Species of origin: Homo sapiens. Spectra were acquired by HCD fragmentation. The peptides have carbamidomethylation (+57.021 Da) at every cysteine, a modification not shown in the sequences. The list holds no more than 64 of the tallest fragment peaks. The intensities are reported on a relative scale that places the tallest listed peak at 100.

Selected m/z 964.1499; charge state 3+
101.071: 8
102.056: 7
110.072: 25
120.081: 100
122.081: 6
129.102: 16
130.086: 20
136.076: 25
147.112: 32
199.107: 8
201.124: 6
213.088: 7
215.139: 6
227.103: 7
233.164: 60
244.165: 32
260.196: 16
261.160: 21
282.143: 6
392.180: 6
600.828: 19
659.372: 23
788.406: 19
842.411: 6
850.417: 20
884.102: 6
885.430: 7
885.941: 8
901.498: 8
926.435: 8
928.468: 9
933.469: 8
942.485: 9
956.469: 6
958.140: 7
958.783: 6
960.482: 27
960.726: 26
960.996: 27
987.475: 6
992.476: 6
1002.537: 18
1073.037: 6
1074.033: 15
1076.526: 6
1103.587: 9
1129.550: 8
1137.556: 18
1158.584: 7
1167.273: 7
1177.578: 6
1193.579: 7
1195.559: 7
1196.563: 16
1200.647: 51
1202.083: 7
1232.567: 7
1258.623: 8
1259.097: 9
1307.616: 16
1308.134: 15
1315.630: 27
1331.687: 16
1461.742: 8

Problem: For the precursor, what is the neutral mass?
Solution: (m/z − 1.00728) × 3 = 2889.428 Da.

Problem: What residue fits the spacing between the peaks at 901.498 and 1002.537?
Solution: It works out to 101.039, which fits threonine (T) (residue mass 101.048).

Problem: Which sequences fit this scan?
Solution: FLNNQEYVLAHTEMPTTLEGAEAAIK (confident, 99%)

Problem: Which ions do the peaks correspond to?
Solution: 101.071: imm Q, 102.056: imm E, 110.072: imm H, 120.081: imm F, 129.102: y1-H2O+, 130.086: y1-NH3+, 136.076: imm Y, 147.112: y1+, 199.107: int(PT), 215.139: int(TL), 233.164: a2+, 260.196: y2+, 261.160: b2+, 392.180: int(EYV), 600.828: y12++, 659.372: y7+, 788.406: y8+, 885.430: y17++, 901.498: y9+, 933.469: y18-NH3++, 958.140: prec-H2O+++, 1002.537: y10+, 1073.037: y20++, 1103.587: y11+, 1137.556: y21++, 1200.647: y12+, 1258.623: y23++, 1307.616: b24-NH3++, 1315.630: y24++, 1331.687: y13+

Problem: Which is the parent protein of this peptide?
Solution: Spectrin beta chain, non-erythrocytic 1 (SPTBN1, Q01082), residues 1184 to 1209.

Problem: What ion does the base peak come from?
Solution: m/z 120.081 is labelled imm F, which refers to the immonium ion of phenylalanine.

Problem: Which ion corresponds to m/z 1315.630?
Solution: The ion observed at m/z 1315.630 is y24++. It represents the last 24 residues (NNQEYVLAHTEMPTTLEGAEAAIK), charge 2+.